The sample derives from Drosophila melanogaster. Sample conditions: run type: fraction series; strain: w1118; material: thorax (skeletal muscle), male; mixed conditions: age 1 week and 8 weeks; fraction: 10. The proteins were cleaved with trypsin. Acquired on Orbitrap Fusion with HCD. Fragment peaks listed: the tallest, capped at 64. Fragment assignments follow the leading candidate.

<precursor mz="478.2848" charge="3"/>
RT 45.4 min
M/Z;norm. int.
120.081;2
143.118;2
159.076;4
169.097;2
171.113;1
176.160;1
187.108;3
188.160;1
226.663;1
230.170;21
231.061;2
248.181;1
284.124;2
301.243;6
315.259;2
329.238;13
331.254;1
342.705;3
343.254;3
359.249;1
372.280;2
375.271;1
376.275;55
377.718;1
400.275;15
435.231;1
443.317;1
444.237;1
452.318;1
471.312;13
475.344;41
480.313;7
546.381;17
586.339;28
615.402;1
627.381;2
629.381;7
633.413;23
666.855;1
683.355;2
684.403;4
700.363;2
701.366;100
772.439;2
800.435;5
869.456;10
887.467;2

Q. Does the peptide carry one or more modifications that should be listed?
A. Yes, this peptide carries a TMT 6/10/11-plex tag on the N-terminus and a TMT 6/10/11-plex tag on K10.

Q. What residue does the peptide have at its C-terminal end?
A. Residue: lysine (K).

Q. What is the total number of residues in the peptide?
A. It contains 10 residues.

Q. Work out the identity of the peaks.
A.
- y(1), 376.275
- y(2), 475.344
- y(3), 546.381
- y(4), 633.413
- b(1), 329.238
- b(2), 400.275
- b(3), 471.312
- b(4), 586.339
- b(5), 701.366
- b(6), 800.435
- b(7), 887.467
- y(1)-NH3, 359.249
- y(4)-H2O, 615.402
- b(5)-H2O, 683.355
- b(7)-H2O, 869.456
- a(1), 301.243
- a(2), 372.280
- a(3), 443.317
- a(6), 772.439
- internal AV-CO, 143.118
- internal SA, 159.076
- internal VS-H2O, 169.097
- internal AV, 171.113
- internal VS, 187.108
- internal DD, 231.061
- whole tag, 230.170

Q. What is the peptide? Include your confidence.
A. [TMT6plex]-VAADDVSAVK[TMT6plex] (confidence 99%)

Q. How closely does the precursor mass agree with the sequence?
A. Compared with the calculated m/z (478.2852), the error amounts to -0.9 ppm.

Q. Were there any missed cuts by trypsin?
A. Missed sites: 0.

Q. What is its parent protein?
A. Bacchus (Bacc, Q9VQF7), residues 18 to 27.